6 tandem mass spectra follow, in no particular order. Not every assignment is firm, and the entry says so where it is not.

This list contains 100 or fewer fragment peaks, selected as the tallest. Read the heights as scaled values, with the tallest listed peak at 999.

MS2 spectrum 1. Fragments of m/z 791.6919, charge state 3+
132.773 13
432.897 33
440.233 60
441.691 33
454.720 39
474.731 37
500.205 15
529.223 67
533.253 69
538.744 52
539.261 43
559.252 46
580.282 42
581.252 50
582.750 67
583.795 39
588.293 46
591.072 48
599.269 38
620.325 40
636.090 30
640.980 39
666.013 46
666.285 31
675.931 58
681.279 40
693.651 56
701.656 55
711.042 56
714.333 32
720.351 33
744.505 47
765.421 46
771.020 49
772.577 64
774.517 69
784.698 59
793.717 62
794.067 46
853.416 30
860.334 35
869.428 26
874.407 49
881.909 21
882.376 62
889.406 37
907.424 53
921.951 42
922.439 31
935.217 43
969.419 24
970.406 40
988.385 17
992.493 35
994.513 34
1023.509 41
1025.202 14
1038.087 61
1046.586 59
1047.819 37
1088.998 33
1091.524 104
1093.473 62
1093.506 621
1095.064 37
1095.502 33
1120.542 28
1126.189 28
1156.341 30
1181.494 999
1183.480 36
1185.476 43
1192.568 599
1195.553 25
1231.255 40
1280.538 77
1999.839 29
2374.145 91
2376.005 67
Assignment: TPSNEHAAVWVPDSEATVC[Carbamidomethyl]M[Oxidation]R (highly likely)
Protein: Pleckstrin homology domain-containing family F member 2 (Plekhf2, Q91WB4)
Ions assigned: y_7^2 (441.691), b_5 (529.223), b_10-17^2 (538.744), y_4 (581.252), b_6 (666.285), y_7 (882.376), b_9-18 (889.406), b_9 (907.424), y_8 (969.419), b_10 (1093.506), y_10 (1181.494), b_11 (1192.568), y_11 (1280.538)

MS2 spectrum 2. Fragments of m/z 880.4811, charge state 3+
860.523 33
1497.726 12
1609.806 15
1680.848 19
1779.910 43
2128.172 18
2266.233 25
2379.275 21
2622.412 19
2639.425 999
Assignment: FLNHFANYRWFLAVPLVSLGFK (about even)
Ions assigned: y_8 (860.523), b_12 (1609.806), b_13 (1680.848), b_14 (1779.910), y_18 (2128.172), y_20 (2379.275), precursor (2639.425)

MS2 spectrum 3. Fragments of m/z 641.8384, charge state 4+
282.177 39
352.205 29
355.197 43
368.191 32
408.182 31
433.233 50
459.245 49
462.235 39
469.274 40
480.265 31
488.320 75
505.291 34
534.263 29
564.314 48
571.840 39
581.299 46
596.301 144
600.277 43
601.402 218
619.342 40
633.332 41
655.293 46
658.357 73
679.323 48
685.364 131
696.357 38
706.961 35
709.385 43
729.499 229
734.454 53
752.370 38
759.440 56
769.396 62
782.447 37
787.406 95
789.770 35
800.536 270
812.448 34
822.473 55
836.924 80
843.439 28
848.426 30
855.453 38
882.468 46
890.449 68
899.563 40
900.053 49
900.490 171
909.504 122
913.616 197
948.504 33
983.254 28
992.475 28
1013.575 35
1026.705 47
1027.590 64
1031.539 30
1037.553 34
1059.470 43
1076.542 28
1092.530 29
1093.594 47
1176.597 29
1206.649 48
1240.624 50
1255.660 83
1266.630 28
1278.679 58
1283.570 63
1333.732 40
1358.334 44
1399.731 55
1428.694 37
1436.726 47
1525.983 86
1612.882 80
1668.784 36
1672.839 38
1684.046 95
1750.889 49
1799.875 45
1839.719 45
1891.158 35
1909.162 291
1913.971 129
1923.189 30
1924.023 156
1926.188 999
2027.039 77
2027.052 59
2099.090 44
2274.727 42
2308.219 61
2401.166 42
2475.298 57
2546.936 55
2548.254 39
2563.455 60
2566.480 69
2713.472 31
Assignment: AQGPLAILEHFDTVYSILHHFR (highly likely)
Protein: Condensin complex subunit 1 (Ncapd2, Q8K2Z4)
Ions assigned: y_5^2 (355.197), y_3 (459.245), y_4 (596.301), y_5 (709.385), y_6 (822.473), precursor^3 (855.453), y_7 (909.504), y_10-17 (1255.660), y_15 (1913.971), y_16 (2027.052), y_19 (2308.219), y_21-18 (2475.298)

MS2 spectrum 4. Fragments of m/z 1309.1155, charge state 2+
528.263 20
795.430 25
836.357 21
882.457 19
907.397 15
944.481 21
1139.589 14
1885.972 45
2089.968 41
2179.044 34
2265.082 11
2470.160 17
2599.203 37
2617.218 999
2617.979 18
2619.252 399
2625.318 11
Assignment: GVEIEGPLSAQTNWDIAHM[Oxidation]ISGFE (highly likely)
Protein: Proteasome subunit beta type-4 (Psmb4, P99026)
Ions assigned: b_5 (528.263), b_8 (795.430), y_7 (836.357), b_9 (882.457), y_8 (907.397), y_19 (2089.968), b_20 (2179.044), b_23 (2470.160), precursor (2617.218)

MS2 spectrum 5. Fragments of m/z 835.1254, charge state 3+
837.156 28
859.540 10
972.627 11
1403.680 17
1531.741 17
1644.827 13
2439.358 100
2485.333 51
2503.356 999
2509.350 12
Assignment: EREQNVLHM[Oxidation]LHQILTPFLLR (about even)
Ions assigned: y_7 (859.540), y_8 (972.627), b_11 (1403.680), b_12 (1531.741), b_13 (1644.827), precursor (2503.356)

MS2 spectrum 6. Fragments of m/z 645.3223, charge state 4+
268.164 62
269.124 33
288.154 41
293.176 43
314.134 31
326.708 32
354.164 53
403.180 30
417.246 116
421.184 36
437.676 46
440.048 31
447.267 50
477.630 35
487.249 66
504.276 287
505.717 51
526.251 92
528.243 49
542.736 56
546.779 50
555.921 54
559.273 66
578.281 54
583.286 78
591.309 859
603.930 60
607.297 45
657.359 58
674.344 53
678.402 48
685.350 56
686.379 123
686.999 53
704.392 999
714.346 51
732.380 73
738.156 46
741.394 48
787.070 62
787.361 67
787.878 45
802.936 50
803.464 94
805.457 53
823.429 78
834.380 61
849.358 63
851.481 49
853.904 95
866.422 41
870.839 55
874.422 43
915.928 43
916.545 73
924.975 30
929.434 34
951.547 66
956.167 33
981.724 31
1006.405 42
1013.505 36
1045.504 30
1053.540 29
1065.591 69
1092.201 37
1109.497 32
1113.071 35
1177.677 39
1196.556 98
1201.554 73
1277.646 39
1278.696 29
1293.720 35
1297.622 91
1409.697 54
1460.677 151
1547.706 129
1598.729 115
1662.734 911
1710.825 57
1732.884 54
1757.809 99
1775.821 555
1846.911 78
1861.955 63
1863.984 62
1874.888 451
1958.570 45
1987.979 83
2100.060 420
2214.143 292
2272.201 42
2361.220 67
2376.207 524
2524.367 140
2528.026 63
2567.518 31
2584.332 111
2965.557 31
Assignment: DSYLTHC[Carbamidomethyl]FLQHLM[Oxidation]LVLSSLER (almost certain)
Protein: Nischarin (Nisch, Q80TM9)
Ions assigned: internal LSS (288.154), y_3 (417.246), y_4-17 (487.249), y_4 (504.276), y_5 (591.309), y_11^2 (657.359), y_6-18 (686.379), y_6 (704.392), y_7 (803.464), y_14^2 (851.481), y_8 (916.545), b_15-17^2 (929.434), b_8-18 (1006.405), b_13-64 (1598.729), b_13 (1662.734), b_14-18 (1757.809), b_14 (1775.821), y_15 (1861.955), b_15 (1874.888), b_16 (1987.979), y_17 (2100.060), y_19 (2376.207)

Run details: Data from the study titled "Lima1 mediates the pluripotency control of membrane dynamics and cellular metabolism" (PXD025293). The specimen is from Mus musculus. The study examines the role of Lima1 in mouse embryos and pluripotent stem cells, including its control by the naive pluripotency circuit and its function in membrane blebbing and mitochondrial energetics. This proteomics dataset identifies potential Lima1 interactors by proximity-dependent biotinylation followed by enrichment of biotinylated peptides. Proteolysis: trypsin. Tandem mass spectra were obtained on timsTOF Pro. Processing: isotope clusters collapsed and converted to charge 1; other peaks left as measured.